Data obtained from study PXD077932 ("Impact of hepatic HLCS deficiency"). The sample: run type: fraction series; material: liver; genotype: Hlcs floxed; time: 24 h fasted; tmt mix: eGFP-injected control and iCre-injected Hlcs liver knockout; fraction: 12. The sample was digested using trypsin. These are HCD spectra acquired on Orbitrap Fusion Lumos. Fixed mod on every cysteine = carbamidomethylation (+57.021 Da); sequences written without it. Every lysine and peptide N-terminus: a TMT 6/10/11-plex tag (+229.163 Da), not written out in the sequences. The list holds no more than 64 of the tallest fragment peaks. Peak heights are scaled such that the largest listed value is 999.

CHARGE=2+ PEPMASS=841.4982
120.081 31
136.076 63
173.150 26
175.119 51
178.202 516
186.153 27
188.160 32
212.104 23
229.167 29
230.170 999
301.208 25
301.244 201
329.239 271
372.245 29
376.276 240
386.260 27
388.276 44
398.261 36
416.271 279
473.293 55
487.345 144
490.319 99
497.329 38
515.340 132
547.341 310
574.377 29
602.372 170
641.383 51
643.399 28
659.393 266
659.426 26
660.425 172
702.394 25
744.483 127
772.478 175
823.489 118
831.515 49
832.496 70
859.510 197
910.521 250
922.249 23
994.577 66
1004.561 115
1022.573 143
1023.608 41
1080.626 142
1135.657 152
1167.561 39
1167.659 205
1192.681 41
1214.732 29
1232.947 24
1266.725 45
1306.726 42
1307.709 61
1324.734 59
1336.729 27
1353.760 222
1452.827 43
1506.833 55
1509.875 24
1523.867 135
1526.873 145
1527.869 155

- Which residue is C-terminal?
  The residue is lysine (K).

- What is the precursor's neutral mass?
  1680.982 Da, calculated as (m/z − 1.00728) × 2.

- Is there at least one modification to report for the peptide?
  No reportable modification.

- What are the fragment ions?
  230.170 cleaved tag, 547.341 y3, 416.271 b2, 329.239 b1, 659.393 b5, 910.521 y6, 376.276 y1, 1353.760 y11, 1167.659 y9, 301.244 a1, 859.510 b7, 772.478 b6, 660.425 y4, 602.372 b4, 1135.657 b9, 487.345 a3, 1022.573 b8, 1080.626 y8, 515.340 b3, 744.483 a6, 823.489 y5, 1004.561 b8-H2O, 490.319 y2, 832.496 parent-H2O 2+, 994.577 a8, 136.076 imm Y, 473.293 y2-NH3, 641.383 b5-H2O, 831.515 a7, 1266.725 y10, 388.276 a2, 1306.726 b11, 1192.681 b10, 1023.608 y7, 497.329 b3-H2O, 398.261 b2-H2O, 574.377 a4, 643.399 y4-NH3, 1336.729 y11-NH3

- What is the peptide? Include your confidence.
  VSVSGISYLGNK
Confidence: secure, 99%